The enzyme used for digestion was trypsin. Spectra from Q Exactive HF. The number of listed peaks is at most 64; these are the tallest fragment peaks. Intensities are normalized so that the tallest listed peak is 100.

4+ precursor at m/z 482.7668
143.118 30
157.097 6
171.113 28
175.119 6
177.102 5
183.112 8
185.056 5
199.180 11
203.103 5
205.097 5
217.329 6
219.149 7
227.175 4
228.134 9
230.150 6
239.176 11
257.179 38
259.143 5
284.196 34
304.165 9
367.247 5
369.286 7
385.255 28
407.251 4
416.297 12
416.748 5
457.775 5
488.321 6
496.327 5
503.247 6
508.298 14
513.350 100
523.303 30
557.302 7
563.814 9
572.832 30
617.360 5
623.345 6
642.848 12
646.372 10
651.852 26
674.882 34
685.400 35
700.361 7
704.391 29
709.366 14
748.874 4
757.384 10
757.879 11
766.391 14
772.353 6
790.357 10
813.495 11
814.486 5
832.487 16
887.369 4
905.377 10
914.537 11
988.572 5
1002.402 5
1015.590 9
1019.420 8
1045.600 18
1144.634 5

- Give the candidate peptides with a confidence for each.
  IGLLNN[Deamidated]GTETTKGDPLRK (prob. 98%)

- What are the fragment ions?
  [(143.118, "a2"), (171.113, "b2"), (199.180, "int. LL-CO"), (203.103, "int. TT"), (227.175, "int. LL"), (228.134, "int. LN"), (230.150, "int. TK"), (257.179, "y4^2+"), (284.196, "b3"), (367.247, "int. PLR"), (407.251, "y7^2+"), (416.297, "y3"), (457.775, "y8^2+"), (496.327, "y4-NH3"), (508.298, "y9^2+"), (513.350, "y4"), (563.814, "y10-H2O^2+"), (623.345, "y11^2+"), (642.848, "y12-H2O^2+"), (651.852, "y12^2+"), (685.400, "y6"), (700.361, "y13-H2O^2+"), (709.366, "y13^2+"), (757.384, "y14-H2O^2+"), (757.879, "y14-NH3^2+"), (766.391, "y14^2+"), (813.495, "y7"), (914.537, "y8"), (1015.590, "y9"), (1144.634, "y10")]

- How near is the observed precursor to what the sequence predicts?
  theoretical_mz=482.7666; error=+0.3 ppm.

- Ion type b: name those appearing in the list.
  b2 and b3.

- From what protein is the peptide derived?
  Phosphate acyltransferase (plsX, Q8DWL9), residues 173 to 190.

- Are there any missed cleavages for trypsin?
  2, C-terminal to K12 and R17.